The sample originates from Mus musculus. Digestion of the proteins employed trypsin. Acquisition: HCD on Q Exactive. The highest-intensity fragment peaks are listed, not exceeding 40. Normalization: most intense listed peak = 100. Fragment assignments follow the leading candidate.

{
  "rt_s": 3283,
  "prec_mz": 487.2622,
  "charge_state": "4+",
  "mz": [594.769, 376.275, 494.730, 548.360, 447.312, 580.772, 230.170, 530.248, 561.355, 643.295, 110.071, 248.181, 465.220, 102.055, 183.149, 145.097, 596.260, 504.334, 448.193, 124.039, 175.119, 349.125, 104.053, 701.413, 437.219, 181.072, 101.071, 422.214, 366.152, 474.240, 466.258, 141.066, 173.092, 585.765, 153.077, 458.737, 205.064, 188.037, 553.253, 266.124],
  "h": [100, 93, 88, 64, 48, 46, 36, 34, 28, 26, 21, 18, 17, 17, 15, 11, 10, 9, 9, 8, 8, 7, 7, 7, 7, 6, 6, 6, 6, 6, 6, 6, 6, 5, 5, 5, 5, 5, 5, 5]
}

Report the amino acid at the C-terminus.
K, lysine.

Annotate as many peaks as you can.
| m/z | ion |
|---|---|
| 376.275 | y1 +K(+229.16) |
| 447.312 | y2 +A |
| 548.360 | y3 +T |
| 474.240 | b2 +(+229.16)-ED |
| 437.219 | b5(2+) +RNE |
| 494.730 | b6(2+) +D |
| 530.248 | b7(2+) +A |
| 594.769 | b8(2+) +E |
| 643.295 | b9(2+) +P |
| 585.765 | b8-H2O(2+) |
| 145.097 | int(TA-CO) |
| 173.092 | int(TA) |
| 102.055 | Imm-E |
| 230.170 | cleaved tag |

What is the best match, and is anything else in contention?
(+229.16)-EDRNEDAEPITAK(+229.16)
Match confidence: 0.99

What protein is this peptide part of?
Protein enabled homolog (Enah, Q03173), residues 703 to 715.

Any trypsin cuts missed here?
1 left uncut: after R3.

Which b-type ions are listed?
b2, b5, b6, b7, b8 and b9.